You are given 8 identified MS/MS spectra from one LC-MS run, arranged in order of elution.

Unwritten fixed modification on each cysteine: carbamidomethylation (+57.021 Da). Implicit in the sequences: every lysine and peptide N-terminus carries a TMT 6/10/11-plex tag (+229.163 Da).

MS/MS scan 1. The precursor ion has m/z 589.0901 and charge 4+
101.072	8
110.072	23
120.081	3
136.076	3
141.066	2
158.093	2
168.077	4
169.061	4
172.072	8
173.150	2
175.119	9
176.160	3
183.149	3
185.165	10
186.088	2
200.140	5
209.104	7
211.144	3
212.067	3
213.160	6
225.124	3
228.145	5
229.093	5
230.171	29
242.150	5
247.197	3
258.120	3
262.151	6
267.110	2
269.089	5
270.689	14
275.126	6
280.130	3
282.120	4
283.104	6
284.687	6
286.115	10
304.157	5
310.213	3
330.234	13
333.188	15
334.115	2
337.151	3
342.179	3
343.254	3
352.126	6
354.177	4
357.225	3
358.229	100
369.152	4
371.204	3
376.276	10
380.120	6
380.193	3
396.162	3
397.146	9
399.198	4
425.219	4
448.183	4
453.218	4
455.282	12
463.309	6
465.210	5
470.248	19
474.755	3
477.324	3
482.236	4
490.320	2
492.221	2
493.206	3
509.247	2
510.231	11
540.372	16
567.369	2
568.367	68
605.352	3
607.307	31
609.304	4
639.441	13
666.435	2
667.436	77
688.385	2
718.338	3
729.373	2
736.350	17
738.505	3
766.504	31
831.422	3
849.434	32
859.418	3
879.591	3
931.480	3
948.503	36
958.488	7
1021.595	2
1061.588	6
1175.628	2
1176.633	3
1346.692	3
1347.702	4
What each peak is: 175.119 is y1+ +R, 262.151 is y2+ +S, 333.188 is y3+ +A, 470.248 is y4+ +H, 607.307 is y5+ +H, 304.157 is y5++, 736.350 is y6+ +E, 849.434 is y7+ +L, 425.219 is y7++, 948.503 is y8+ +V, 474.755 is y8++, 1061.588 is y9+ +I, 1175.628 is y10+ +N, 1346.692 is y12+ +GN, 358.229 is b1+ +Q, 455.282 is b2+ +P, 568.367 is b3+ +L, 667.436 is b4+ +V, 766.504 is b5+ +V, 879.591 is b6+ +L, 158.093 is y1-NH3+, 453.218 is y4-NH3+, 718.338 is y6-H2O+, 831.422 is y7-H2O+, 931.480 is y8-NH3+, 729.373 is y13-NH3++, 330.234 is a1+, 540.372 is a3+, 639.441 is a4+, 738.505 is a5+, 172.072 is int(GN), 183.149 is int(PL-CO), 185.165 is int(LV-CO), 186.088 is int(QG), 209.104 is int(HA), 211.144 is int(PL), 213.160 is int(LV), 229.093 is int(NN), 242.150 is int(LQ), 267.110 is int(EH), 275.126 is int(HH), 286.115 is int(GNN), 310.213 is int(PLV), 342.179 is int(NNI), 380.193 is int(LEH), 399.198 is int(GNNI), 101.072 is immonium Q, 110.072 is immonium H, 230.171 is intact tag, 1176.633 is y10+ isotope, 1347.702 is y12+ isotope
Likeliest peptide: QPLVVLQGNNIVLEHHASR
Certainty: 99%
Modifications: only the fixed ones | Protein: Basement membrane-specific heparan sulfate proteoglycan core protein (Hspg2, Q05793) | Observed mass: 2352.331 Da | Order not fixed by the main ion series: G8-N9

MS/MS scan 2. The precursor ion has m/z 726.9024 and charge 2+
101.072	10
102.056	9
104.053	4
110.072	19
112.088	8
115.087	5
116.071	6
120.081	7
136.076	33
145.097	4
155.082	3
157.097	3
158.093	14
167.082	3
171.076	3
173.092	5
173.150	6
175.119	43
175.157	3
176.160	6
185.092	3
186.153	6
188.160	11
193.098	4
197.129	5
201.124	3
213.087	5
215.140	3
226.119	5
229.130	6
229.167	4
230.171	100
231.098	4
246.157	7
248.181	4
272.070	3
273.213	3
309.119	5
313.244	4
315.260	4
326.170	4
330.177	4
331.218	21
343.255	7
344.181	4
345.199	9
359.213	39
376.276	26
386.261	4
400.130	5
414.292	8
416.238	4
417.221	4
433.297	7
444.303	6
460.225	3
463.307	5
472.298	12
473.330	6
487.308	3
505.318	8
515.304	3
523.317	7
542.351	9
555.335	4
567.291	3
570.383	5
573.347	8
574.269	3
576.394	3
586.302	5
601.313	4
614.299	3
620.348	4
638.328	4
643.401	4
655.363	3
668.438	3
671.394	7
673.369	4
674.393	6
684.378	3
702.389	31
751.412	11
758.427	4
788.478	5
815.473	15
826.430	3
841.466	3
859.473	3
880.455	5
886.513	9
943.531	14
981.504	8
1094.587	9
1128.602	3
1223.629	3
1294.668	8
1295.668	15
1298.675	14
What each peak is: 175.119 is y1+ +R, 246.157 is y2+ +A, 567.291 is y5+ +GYT, 638.328 is y6+ +A, 751.412 is y7+ +L, 880.455 is y8+ +E, 981.504 is y9+ +T, 1094.587 is y10+ +I, 359.213 is b1+ +E, 472.298 is b2+ +I, 573.347 is b3+ +T, 702.389 is b4+ +E, 815.473 is b5+ +L, 886.513 is b6+ +A, 943.531 is b7+ +G, 158.093 is y1-NH3+, 229.130 is y2-NH3+, 330.177 is y3-NH3+, 555.335 is b3-H2O+, 684.378 is b4-H2O+, 331.218 is a1+, 444.303 is a2+, 674.393 is a4+, 326.170 is int(ITE-H2O), 344.181 is int(ITE), 102.056 is immonium E, 112.088 is immonium R-NH3, 136.076 is immonium Y, 230.171 is intact tag
Likeliest peptide: EITELAGYTAR
Certainty: 99%
Modifications: only the fixed ones | Protein: ATP-binding cassette sub-family D member 2 (Abcd2, Q61285) | Observed mass: 1451.790 Da | Order not fixed by the main ion series: Y8-T9

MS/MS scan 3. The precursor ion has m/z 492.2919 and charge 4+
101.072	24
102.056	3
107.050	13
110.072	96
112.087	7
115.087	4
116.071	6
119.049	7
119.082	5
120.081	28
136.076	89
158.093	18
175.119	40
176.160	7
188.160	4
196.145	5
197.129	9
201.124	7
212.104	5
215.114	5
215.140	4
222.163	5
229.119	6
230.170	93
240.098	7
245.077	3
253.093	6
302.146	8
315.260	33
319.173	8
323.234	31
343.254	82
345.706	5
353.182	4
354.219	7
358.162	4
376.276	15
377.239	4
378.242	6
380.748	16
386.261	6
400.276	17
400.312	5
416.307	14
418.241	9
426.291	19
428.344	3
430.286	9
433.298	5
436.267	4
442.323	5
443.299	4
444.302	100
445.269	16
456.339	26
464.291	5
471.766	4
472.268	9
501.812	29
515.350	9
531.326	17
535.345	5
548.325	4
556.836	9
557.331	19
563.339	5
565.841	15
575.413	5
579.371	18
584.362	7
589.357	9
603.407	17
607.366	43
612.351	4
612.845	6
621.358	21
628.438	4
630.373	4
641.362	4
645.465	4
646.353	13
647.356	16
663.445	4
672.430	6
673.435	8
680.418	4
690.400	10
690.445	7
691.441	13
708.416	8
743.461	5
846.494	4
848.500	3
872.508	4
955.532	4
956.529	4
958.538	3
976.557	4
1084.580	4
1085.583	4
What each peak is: 175.119 is y1+ +R, 645.465 is y3+ +LK, 323.234 is y3++, 380.748 is y4++ +D, 445.269 is y5++ +E, 501.812 is y6++ +L, 565.841 is y7++ +Q, 343.254 is b1+ +L, 444.302 is b2+ +T, 607.366 is b3+ +Y, 708.416 is b4+ +T, 158.093 is y1-NH3+, 515.350 is y2-NH3+, 628.438 is y3-NH3+, 743.461 is y4-NH3+, 872.508 is y5-NH3+, 436.267 is y5-H2O++, 556.836 is y7-H2O++, 557.331 is y7-NH3++, 621.358 is y8-NH3++, 426.291 is b2-H2O+, 589.357 is b3-H2O+, 690.400 is b4-H2O+, 315.260 is a1+, 416.307 is a2+, 579.371 is a3+, 680.418 is a4+, 201.124 is int(DL-CO), 229.119 is int(DL), 245.077 is int(ED), 358.162 is int(LED), 101.072 is immonium Q, 102.056 is immonium E, 112.087 is immonium R-NH3, 136.076 is immonium Y, 230.170 is intact tag
Likeliest peptide: LTYTQQLEDLKR
Certainty: 99%
Modifications: only the fixed ones | Protein: Myosin-7 (Myh7, Q91Z83) | Observed mass: 1965.138 Da | Order not fixed by the main ion series: L10-K11
Probable co-eluting peptide: LLFSHDLVSGR (3+), giving 319.173 is y3+, 418.241 is y4+, 456.339 is b2+, 531.326 is y5+, 603.407 is b3+, 646.353 is y6+

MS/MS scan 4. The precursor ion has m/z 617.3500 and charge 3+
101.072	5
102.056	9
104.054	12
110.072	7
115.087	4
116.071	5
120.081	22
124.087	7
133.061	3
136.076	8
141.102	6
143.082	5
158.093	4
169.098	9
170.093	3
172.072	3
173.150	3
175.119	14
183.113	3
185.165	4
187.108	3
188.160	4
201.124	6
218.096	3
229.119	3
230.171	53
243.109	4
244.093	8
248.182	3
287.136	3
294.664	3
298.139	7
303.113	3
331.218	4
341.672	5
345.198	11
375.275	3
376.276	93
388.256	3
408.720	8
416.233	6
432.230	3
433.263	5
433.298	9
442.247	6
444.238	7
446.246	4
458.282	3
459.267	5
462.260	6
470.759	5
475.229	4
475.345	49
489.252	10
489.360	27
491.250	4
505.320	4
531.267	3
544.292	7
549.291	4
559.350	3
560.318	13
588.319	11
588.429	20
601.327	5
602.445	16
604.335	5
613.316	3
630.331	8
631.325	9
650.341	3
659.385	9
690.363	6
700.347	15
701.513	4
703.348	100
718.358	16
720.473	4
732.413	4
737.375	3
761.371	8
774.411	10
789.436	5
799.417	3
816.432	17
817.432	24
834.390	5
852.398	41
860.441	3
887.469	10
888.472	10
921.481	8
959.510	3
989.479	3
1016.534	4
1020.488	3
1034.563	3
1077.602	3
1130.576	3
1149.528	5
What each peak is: 376.276 is y1+ +K, 489.360 is y2+ +I, 602.445 is y3+ +L, 701.513 is y4+ +V, 331.218 is b1+ +T, 462.260 is b2+ +M, 549.291 is b3+ +S, 650.341 is b4+ +T, 737.375 is b5+ +S, 852.398 is b6+ +D, 1020.488 is b8+ +PA, 1149.528 is b9+ +E, 834.390 is b6-H2O+, 298.139 is int(PAE), 102.056 is immonium E, 104.054 is immonium M, 230.171 is intact tag
Likeliest peptide: TMSTSDPAEVLIK
Certainty: 99%
Modifications: only the fixed ones | Protein: Protein LYRIC (Mtdh, Q80WJ7) | Observed mass: 1849.028 Da | Order not fixed by the main ion series: P7-A8

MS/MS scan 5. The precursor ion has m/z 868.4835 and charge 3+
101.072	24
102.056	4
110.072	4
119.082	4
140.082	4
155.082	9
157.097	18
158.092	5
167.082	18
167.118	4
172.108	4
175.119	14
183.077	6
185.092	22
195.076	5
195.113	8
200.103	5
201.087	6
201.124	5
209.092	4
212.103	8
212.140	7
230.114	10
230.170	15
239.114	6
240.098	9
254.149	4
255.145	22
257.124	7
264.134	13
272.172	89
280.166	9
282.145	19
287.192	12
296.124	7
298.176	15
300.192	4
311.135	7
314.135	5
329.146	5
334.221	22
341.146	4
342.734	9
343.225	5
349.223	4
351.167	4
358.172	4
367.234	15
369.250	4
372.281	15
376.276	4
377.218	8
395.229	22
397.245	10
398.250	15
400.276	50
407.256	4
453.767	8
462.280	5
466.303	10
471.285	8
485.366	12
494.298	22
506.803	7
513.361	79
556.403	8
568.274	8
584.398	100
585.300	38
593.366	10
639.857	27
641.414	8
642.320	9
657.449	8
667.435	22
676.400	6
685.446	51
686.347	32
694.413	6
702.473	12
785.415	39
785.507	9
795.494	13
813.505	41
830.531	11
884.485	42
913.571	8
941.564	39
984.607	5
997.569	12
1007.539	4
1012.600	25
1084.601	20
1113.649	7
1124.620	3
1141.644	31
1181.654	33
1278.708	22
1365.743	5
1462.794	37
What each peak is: 175.119 is y1+ +R, 272.172 is y2+ +P, 585.300 is y5+ +PSE, 686.347 is y6+ +T, 785.415 is y7+ +V, 884.485 is y8+ +V, 997.569 is y9+ +I, 1084.601 is y10+ +S, 1181.654 is y11+ +P, 1278.708 is y12+ +P, 639.857 is y12++, 1365.743 is y13+ +S, 1462.794 is y14+ +P, 287.192 is b1+ +G, 400.276 is b2+ +L, 513.361 is b3+ +L, 584.398 is b4+ +A, 685.446 is b5+ +T, 813.505 is b6+ +Q, 941.564 is b7+ +Q, 1012.600 is b8+ +A, 1141.644 is b9+ +E, 158.092 is y1-NH3+, 255.145 is y2-NH3+, 568.274 is y5-NH3+, 667.435 is b5-H2O+, 795.494 is b6-H2O+, 1124.620 is b9-NH3+, 372.281 is a2+, 485.366 is a3+, 556.403 is a4+, 657.449 is a5+, 785.507 is a6+, 913.571 is a7+, 984.607 is a8+, 1113.649 is a9+, 157.097 is int(PS-CO), 167.082 is int(PS-H2O), 167.118 is int(PP-CO), 172.108 is int(QA-CO), 183.077 is int(AE-H2O), 185.092 is int(PS), 195.113 is int(PP), 200.103 is int(QA), 201.087 is int(AE), 201.124 is int(SI), 212.103 is int(TQ-H2O), 230.114 is int(TQ), 257.124 is int(QQ), 264.134 is int(PSP-H2O), 280.166 is int(PSI-H2O), 282.145 is int(PSP), 296.124 is int(EPS-H2O), 298.176 is int(PSI), 300.192 is int(SIV), 311.135 is int(QAE-H2O), 314.135 is int(EPS), 329.146 is int(QAE), 358.172 is int(TQQ), 395.229 is int(PPSI), 397.245 is int(PSIV), 494.298 is int(PPSIV), 593.366 is int(PPSIVV), 101.072 is immonium Q, 102.056 is immonium E, 230.170 is intact tag
Likeliest peptide: GLLATQQAEPSPPSIVVTPSEPR
Certainty: 99%
Modifications: only the fixed ones | Protein: Striated muscle-specific serine/threonine-protein kinase (Speg, Q62407) | Observed mass: 2602.429 Da | Order not fixed by the main ion series: P19-E21

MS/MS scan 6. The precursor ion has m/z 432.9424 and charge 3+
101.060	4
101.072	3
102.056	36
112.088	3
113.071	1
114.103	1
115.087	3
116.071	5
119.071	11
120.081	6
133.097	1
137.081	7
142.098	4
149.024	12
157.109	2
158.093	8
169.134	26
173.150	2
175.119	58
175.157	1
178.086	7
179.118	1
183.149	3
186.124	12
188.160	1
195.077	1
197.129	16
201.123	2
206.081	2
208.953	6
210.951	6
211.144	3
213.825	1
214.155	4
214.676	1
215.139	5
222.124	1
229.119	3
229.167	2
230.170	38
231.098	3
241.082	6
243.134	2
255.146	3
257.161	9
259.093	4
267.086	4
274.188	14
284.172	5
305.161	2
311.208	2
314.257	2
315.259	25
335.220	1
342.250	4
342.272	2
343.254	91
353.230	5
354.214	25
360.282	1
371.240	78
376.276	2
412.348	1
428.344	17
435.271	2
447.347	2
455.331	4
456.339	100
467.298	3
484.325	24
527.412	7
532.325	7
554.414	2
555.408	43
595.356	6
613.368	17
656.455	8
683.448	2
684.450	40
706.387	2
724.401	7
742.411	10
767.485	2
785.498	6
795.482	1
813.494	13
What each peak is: 175.119 is y1+ +R, 274.188 is y2+ +V, 371.240 is y3+ +P, 186.124 is y3++, 484.325 is y4+ +L, 613.368 is y5+ +E, 742.411 is y6+ +E, 343.254 is b1+ +L, 456.339 is b2+ +I, 555.408 is b3+ +V, 684.450 is b4+ +E, 813.494 is b5+ +E, 157.109 is y1-H2O+, 158.093 is y1-NH3+, 257.161 is y2-NH3+, 353.230 is y3-H2O+, 354.214 is y3-NH3+, 467.298 is y4-NH3+, 595.356 is y5-H2O+, 724.401 is y6-H2O+, 795.482 is b5-H2O+, 315.259 is a1+, 428.344 is a2+, 527.412 is a3+, 656.455 is a4+, 785.498 is a5+, 169.134 is int(PV-CO), 183.149 is int(LP-CO), 197.129 is int(PV), 201.123 is int(VE-CO), 211.144 is int(LP), 215.139 is int(EL-CO), 229.119 is int(VE), 231.098 is int(EE-CO), 241.082 is int(EE-H2O), 243.134 is int(EL), 259.093 is int(EE), 102.056 is immonium E, 112.088 is immonium R-NH3, 230.170 is intact tag
Likeliest peptide: LIVEELPVR
Certainty: 99%
Modifications: only the fixed ones | Protein: Titin (Ttn, A2ASS6) | Observed mass: 1295.805 Da | Order not fixed by the main ion series: none

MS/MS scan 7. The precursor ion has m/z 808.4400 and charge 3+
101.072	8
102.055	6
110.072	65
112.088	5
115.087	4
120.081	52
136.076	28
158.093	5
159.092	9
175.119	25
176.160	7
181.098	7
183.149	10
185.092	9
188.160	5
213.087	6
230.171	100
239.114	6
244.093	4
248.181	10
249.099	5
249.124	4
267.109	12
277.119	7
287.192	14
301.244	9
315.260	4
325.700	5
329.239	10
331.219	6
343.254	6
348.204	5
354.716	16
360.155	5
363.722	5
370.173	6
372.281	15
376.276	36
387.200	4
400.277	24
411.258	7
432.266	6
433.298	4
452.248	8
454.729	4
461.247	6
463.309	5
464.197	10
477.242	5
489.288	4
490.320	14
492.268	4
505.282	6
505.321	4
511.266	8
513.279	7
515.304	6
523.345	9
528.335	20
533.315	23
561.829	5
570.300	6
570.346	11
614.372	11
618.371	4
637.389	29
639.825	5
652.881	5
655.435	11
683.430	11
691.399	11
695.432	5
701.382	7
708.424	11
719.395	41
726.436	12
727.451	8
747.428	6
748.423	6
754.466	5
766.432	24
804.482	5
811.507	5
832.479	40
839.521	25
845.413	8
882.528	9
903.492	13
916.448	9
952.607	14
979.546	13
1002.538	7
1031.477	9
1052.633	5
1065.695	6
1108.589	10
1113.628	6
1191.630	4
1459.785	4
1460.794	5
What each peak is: 376.276 is y1+ +K, 490.320 is y2+ +N, 637.389 is y3+ +F, 766.432 is y4+ +E, 903.492 is y5+ +H, 452.248 is y5++, 1113.628 is y7+ +PI, 331.219 is b1+ +T, 432.266 is b2+ +T, 533.315 is b3+ +T, 719.395 is b4+ +W, 832.479 is b5+ +L, 979.546 is b6+ +F, 1108.589 is b7+ +E, 748.423 is y4-H2O+, 515.304 is b3-H2O+, 701.382 is b4-H2O+, 1191.630 is b8-H2O+, 505.321 is a3+, 691.399 is a4+, 804.482 is a5+, 348.204 is int(PIH), 102.055 is immonium E, 110.072 is immonium H, 120.081 is immonium F, 159.092 is immonium W, 230.171 is intact tag
Likeliest peptide: TTTWLFETTPIHEFNK
Certainty: 99%
Modifications: only the fixed ones | Protein: Xin actin-binding repeat-containing protein 2 (Xirp2, Q4U4S6) | Observed mass: 2422.298 Da | Order not fixed by the main ion series: P10-I11

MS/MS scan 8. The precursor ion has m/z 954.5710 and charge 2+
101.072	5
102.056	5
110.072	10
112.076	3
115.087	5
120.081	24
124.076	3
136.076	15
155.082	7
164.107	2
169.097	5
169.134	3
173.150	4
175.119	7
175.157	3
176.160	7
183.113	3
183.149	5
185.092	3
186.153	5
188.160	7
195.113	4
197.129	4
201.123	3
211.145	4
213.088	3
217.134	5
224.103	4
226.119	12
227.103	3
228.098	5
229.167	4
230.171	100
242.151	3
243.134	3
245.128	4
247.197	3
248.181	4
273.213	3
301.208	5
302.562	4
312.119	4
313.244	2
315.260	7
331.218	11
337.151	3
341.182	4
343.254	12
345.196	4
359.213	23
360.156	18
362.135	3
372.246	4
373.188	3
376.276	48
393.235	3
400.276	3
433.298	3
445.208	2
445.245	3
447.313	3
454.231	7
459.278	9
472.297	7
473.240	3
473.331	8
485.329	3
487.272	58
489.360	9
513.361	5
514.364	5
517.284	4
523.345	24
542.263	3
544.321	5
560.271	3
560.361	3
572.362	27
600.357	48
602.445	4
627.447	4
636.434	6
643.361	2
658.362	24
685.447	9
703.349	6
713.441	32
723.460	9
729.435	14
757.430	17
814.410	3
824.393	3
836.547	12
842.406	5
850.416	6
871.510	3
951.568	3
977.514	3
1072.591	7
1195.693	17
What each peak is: 376.276 is y1+ +K, 523.345 is y2+ +F, 636.434 is y3+ +I, 723.460 is y4+ +S, 836.547 is y5+ +L, 951.568 is y6+ +D, 1195.693 is y8+ +PF, 359.213 is b1+ +E, 487.272 is b2+ +Q, 600.357 is b3+ +L, 713.441 is b4+ +L, 1072.591 is b7+ +PFD, 331.218 is a1+, 459.278 is a2+, 572.362 is a3+, 685.447 is a4+, 183.113 is int(LS-H2O), 183.149 is int(LP-CO), 201.123 is int(LS), 211.145 is int(LP), 217.134 is int(PF-CO), 242.151 is int(QL), 245.128 is int(PF), 360.156 is int(PFD), 473.240 is int(LPFD), 560.271 is int(PFDLS), 101.072 is immonium Q, 102.056 is immonium E, 120.081 is immonium F, 230.171 is intact tag
Likeliest peptide: EQLLPFDLSIFK
Certainty: 99%
Modifications: only the fixed ones | Protein: Nischarin (Nisch, Q80TM9) | Observed mass: 1907.127 Da | Order not fixed by the main ion series: P5-F6
Probable co-eluting peptide: TADGEFM(ox)AVGAIEPQFYALLLK (3+), giving 489.360 is y2+, 517.284 is b3+, 602.445 is y3+, 703.349 is b5+, 850.416 is b6+

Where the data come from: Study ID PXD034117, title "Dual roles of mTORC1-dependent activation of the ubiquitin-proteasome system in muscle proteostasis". Derived from Mus musculus. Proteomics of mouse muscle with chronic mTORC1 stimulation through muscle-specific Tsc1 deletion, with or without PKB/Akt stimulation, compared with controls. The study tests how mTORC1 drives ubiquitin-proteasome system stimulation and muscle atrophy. Recorded for this sample: material: skeletal muscle. Enzyme: trypsin. Measurements were performed with Q Exactive HF as the instrument.